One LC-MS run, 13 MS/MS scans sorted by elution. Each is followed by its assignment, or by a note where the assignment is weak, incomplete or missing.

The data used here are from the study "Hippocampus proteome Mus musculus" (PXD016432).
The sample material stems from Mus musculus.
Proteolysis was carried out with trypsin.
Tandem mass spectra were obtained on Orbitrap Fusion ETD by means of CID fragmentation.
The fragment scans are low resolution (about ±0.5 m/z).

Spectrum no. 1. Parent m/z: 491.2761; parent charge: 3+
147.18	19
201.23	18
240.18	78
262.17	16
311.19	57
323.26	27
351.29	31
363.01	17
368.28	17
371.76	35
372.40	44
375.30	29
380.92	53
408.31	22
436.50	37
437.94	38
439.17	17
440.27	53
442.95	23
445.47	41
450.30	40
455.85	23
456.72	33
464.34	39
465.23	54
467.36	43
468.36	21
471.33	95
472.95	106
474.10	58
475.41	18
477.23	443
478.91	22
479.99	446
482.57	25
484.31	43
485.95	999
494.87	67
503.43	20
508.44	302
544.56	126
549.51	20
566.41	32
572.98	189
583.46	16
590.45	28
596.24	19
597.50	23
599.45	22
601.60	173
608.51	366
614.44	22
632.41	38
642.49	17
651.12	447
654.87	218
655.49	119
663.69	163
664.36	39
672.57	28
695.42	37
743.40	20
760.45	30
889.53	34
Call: [+43.0058]-KVNVVEQEKIDK
Match confidence: fairly confident, 85%
Mods: carbamylation on the N-terminus | Calculated mass: 1470.8042 Da | Precursor error: +1.5 ppm | Intensity explained: 23% | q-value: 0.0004
Explained peaks: y3 (375.30), y6++ (380.92), y7++ (445.47), b4 (484.31), y8++ (494.87), y4 (503.43), y9++ (544.56), b5-NH3 (566.41), y10++ (601.60), y5-H2O (614.44), y5 (632.41), y11++ (651.12), b11++ (663.69), y6 (760.45), y7 (889.53)

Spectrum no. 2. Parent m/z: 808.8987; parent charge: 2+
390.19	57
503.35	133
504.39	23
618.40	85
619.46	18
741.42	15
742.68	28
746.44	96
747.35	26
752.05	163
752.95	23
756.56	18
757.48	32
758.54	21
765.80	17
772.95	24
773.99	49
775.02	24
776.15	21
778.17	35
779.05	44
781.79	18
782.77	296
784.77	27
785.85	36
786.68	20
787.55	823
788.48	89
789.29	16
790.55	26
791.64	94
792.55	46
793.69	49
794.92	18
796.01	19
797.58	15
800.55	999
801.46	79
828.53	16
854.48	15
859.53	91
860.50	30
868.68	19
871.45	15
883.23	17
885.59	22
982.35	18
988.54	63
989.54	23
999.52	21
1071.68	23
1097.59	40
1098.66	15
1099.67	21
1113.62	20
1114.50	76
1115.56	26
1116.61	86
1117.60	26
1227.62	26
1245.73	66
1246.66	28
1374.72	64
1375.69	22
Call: [+43.0058]-AKEEQELQDIQSR
Match confidence: fairly confident, 85%
Mods: carbamylation on the N-terminus | Calculated mass: 1615.7802 Da | Precursor error: +1.7 ppm | Intensity explained: 29% | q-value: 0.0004
Explained peaks: y3 (390.19), y4 (503.35), y4 M+1 (504.39), y5 (618.40), y5 M+1 (619.46), y6 (746.44), y6 M+1 (747.35), y12++ (752.05), b7-NH3 (854.48), y7 (859.53), y7 M+1 (860.50), b7 (871.45), y8 (988.54), y8 M+1 (989.54), b8 (999.52), b9-NH3 (1097.59), y9-NH3 (1099.67), b9 (1114.50), b9 M+1 (1115.56), y9 (1116.61), y9 M+1 (1117.60), y10 (1245.73), y10 M+1 (1246.66), y11 (1374.72), y11 M+1 (1375.69)

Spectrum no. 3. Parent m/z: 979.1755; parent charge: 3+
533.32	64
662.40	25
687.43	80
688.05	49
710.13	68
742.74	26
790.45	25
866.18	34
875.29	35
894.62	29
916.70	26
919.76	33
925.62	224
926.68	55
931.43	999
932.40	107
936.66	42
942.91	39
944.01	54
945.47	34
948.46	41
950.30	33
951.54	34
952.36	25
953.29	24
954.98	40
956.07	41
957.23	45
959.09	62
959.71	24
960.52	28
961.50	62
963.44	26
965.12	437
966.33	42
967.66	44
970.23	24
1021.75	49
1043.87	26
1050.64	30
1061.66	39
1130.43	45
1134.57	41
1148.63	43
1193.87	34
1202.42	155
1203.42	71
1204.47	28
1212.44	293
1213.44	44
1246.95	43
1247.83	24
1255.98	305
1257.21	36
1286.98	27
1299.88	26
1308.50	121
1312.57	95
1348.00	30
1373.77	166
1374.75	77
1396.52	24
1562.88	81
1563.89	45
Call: [+43.0058]-TPALSPQRPLTTQQPQSGTLKEPDSSK
Match confidence: leaning, 80%
Explained peaks: y5 (533.32), y6 (662.40), y13++ (687.43), y7 (790.45), y16++ (866.18), y17++ (916.70), y26-H2O+++ or y26-NH3+++ (925.62), y26+++ (931.43), y19++ (1021.75), y10 (1061.66), y11 (1148.63), b22++ (1202.42), y22++ (1212.44), y23++ (1255.98), b24++ (1308.50), y24++ (1312.57), y25++ (1348.00), y13 (1373.77), y13 M+1 (1374.75), y26++ (1396.52), b14 (1562.88), b14 M+1 (1563.89)

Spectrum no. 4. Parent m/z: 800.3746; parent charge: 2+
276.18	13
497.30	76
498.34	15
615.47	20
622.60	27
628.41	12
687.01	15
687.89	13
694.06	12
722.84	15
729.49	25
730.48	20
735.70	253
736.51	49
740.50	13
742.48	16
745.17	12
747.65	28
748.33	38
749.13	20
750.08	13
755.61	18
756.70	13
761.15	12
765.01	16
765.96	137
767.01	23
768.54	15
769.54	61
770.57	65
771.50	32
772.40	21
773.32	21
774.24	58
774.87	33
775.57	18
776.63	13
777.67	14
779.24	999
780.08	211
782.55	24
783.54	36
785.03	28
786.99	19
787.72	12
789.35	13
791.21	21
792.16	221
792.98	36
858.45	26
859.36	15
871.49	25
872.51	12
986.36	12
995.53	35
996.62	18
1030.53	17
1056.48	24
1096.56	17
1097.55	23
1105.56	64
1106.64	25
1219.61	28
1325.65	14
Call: [+43.0058]-SPEFTHENPLETR
Match confidence: leaning, 80%
Explained peaks: y5 (615.47), y10++ (622.60), y6 (729.49), y12++ (735.70), y7 (858.45), y7 M+1 (859.36), b7 (871.49), b7 M+1 (872.51), y8 (995.53), y8 M+1 (996.62)

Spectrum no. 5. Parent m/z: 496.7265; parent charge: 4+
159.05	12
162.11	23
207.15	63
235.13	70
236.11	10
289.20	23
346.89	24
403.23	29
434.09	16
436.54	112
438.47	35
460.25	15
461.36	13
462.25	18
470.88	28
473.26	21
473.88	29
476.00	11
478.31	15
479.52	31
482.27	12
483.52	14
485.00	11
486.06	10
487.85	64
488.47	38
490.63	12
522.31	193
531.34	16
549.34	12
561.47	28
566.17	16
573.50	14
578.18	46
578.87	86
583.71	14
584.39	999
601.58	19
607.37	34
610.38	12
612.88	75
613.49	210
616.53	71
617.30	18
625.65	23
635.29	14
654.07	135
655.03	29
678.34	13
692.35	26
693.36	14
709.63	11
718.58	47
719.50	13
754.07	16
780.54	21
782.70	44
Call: [+43.0058]-C[+57.0215]NPYDSGKREQTADTAK
Match confidence: doubtful, 35%
Explained peaks: b9++ (561.47), b4 (578.18), b16+++ (613.49)

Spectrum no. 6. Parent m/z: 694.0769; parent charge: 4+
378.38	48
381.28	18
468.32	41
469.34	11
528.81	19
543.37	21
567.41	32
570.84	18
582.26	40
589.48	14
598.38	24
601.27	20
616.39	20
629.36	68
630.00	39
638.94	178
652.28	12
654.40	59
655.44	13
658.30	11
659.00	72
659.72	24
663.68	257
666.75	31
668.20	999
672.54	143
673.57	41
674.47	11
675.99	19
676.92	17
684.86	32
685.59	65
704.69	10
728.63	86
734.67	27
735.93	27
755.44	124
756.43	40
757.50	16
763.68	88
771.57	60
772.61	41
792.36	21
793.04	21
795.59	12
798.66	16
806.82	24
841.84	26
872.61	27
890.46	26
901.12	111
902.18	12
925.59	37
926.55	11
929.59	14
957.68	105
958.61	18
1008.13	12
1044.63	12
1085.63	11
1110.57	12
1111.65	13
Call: [+57.0215]-ADQELMTYSHDNIIC[+57.0215]GITSVSFSK
Match confidence: doubtful, 15%
Runners-up: ADQELMTYSH[+57.0215]DNIIC[+57.0215]GITSVSFSK (doubtful, 10%); ADQELM[+57.0215]TYSHDNIIC[+57.0215]GITSVSFSK (doubtful, 10%)
The fragments leave the site open.
Explained peaks under the best match: y7++ (378.38), y4 (468.32), y4 M+1 (469.34), y10++ (543.37), y5 (567.41), y6 (654.40), y6 M+1 (655.44), y7 (755.44), y7 M+1 (756.43), y9 (925.59), y9 M+1 (926.55)

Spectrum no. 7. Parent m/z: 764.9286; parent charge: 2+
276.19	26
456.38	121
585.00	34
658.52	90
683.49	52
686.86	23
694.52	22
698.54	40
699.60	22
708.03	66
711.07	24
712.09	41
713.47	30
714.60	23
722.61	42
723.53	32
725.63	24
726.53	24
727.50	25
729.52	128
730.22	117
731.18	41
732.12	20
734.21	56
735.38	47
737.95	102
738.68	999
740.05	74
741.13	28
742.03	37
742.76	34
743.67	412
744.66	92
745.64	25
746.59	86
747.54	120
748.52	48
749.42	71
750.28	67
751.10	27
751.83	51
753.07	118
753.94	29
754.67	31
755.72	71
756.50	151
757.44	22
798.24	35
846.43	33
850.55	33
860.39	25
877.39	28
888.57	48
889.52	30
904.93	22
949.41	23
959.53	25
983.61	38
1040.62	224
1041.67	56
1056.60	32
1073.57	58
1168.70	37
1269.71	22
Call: [+43.0058]-AVFKGGQDNIPVLK
Match confidence: leaning, 75%
Explained peaks: y4 (456.38), y12++ (658.52), y6 (683.49), b7-H2O (713.47), b8 (846.43), y9 (983.61), y10 (1040.62), y10 M+1 (1041.67), b10-NH3 (1056.60), b10 (1073.57), y11 (1168.70), b12 (1269.71)

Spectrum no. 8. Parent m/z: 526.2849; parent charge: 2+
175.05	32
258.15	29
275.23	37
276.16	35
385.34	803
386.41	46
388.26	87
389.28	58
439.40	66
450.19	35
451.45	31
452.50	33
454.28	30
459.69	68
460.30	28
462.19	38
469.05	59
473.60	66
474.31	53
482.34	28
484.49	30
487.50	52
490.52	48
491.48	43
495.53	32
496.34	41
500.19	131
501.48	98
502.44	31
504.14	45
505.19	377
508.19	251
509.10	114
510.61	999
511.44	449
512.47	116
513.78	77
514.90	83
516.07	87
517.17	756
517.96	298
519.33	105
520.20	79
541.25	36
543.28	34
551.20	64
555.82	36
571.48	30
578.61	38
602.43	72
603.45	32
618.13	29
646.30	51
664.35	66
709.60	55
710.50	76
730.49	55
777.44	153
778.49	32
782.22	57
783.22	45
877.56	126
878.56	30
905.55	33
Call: [+43.0058]-MFQTLIQK
Match confidence: fairly confident, 85%
Mods: carbamylation on the N-terminus | Calculated mass: 1050.5532 Da | Precursor error: +1.9 ppm | Intensity explained: 25% | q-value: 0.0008
Explained peaks: b1 (175.05), y2-NH3 (258.15), y2 (275.23), y3 (388.26), b3 (450.19), y4 (501.48), y4 M+1 (502.44), p-H2O++ (517.17), b4 (551.20), y5 (602.43), y5 M+1 (603.45), b5-H2O (646.30), b5 (664.35), y6 (730.49), b6 (777.44), b6 M+1 (778.49), y7 (877.56), y7 M+1 (878.56), b7 (905.55)

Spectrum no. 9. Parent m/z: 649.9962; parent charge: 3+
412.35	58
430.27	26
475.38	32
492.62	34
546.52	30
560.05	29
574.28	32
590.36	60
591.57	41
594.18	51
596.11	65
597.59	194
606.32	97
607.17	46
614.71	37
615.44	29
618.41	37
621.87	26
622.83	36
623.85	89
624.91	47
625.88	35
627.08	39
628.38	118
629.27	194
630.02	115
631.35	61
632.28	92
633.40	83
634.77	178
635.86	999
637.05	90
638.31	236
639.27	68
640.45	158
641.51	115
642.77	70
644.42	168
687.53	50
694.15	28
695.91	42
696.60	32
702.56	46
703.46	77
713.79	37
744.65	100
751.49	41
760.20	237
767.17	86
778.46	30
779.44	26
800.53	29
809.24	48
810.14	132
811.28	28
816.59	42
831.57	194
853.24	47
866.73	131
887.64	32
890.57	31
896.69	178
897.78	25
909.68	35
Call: [+43.0058]-DKEEDMLEVLLDATKR
Match confidence: leaning, 80%
Explained peaks: y4 (475.38), y5 (590.36), y15+++ (597.59), a5 (632.28), y11-H2O++ (635.86), y6 (703.46), y13++ (767.17), y7 (816.59), y14++ (831.57)

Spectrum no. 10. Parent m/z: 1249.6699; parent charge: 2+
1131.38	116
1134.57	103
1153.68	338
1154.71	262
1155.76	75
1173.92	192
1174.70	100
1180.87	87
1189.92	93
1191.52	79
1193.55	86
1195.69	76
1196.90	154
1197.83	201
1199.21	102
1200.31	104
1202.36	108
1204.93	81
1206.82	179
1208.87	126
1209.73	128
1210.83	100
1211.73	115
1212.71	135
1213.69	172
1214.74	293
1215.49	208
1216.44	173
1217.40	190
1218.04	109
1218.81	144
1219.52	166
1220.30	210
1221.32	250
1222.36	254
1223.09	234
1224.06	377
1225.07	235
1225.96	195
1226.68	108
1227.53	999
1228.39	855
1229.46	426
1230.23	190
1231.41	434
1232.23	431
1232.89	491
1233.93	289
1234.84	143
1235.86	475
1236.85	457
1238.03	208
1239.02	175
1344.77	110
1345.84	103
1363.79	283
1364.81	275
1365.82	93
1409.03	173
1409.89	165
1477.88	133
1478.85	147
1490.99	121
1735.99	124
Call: no reliable match

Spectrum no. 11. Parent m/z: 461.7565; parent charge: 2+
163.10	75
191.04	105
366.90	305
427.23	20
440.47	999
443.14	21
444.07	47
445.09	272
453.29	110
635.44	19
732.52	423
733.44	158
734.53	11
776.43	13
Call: [+43.0058]-FPFELVK
Match confidence: leaning, 75%
Runners-up: [+43.0058]-FPFEIVK (doubtful, 10%)
The I/L forms fit the peaks equally well.
Explained peaks under the best match: a1 (163.10), b1 (191.04), y6++ (366.90), y5 (635.44), y6 (732.52), y6 M+1 (733.44), b6 (776.43)

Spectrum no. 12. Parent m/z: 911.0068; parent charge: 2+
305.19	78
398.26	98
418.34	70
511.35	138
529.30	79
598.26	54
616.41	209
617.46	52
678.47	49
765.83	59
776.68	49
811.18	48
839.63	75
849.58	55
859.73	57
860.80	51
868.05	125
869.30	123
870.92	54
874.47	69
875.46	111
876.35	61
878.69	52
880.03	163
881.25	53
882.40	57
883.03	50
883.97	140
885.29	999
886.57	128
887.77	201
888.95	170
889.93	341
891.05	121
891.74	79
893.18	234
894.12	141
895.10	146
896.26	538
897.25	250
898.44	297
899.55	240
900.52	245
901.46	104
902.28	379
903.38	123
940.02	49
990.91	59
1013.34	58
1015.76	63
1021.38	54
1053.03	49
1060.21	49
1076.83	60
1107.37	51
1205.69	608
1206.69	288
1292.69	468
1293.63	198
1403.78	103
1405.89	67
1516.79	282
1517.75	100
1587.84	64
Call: [+43.0058]-TLASLSPETSLFIIASK
Match confidence: leaning, 80%
Explained peaks: y3 (305.19), b4-H2O (398.26), y4 (418.34), b5-H2O (511.35), b5 (529.30), b6-H2O (598.26), b6 (616.41), b6 M+1 (617.46), y6 (678.47), y8 (878.69), p-H2O++ (902.28), y11 (1205.69), y11 M+1 (1206.69), y12 (1292.69), y12 M+1 (1293.63), b13 (1403.78), y13 (1405.89), b14 (1516.79), b14 M+1 (1517.75), b15 (1587.84)

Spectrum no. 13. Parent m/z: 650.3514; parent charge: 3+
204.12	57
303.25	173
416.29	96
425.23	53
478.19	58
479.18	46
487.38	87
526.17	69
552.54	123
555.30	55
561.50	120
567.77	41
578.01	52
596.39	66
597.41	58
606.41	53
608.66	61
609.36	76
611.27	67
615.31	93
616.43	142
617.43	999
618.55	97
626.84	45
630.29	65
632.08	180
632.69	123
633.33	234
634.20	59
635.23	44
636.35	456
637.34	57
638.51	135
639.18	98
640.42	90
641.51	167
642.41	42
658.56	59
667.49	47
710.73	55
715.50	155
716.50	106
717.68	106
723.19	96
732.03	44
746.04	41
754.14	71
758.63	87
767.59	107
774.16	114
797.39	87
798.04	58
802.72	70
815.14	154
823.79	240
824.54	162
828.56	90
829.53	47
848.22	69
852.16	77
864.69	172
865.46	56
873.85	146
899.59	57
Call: unknown